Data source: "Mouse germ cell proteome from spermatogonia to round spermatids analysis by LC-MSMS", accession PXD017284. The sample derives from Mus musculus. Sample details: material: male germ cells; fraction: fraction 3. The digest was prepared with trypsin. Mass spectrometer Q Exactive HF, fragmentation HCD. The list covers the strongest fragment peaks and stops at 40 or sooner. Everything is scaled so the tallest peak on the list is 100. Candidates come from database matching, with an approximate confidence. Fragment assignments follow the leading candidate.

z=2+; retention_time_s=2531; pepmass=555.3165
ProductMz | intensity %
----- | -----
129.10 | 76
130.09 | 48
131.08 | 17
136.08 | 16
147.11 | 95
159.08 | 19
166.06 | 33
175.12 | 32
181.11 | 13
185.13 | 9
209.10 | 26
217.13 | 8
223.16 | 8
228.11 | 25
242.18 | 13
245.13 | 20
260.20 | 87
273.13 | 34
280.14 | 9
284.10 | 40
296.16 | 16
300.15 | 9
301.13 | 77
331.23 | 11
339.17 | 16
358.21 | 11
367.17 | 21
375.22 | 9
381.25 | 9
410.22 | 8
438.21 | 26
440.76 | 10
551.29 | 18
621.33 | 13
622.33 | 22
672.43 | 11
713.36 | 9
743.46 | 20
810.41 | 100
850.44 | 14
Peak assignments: 147.11 (y1 +K), 260.20 (y2 +L), 375.22 (y3 +D), 672.43 (y6 +LAL), 743.46 (y7 +A), 440.76 (y8^2+ +H), 159.08 (b2 +SA), 367.17 (b4 +AH), 438.21 (b5 +A), 551.29 (b6 +L), 622.33 (b7 +A), 850.44 (b9 +LD), 129.10 (y1-H2O), 130.09 (y1-NH3), 242.18 (y2-H2O), 131.08 (a2), 339.17 (a4), 280.14 (internal AAH), 300.15 (internal ALD)
Sequence: SAAHALALDLK
Confidence: 0.99
Elemental formula: C49H84N14O15
Calculated mass: 1108.6241 Da
Matched intensity: 51%
Cleavages seen: 9 of 10
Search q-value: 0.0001
Protein: Testis expressed 13B (Tex13b, Q99MW5)
Taxon: Mus musculus
Order not fixed by the main ion series: S1-A2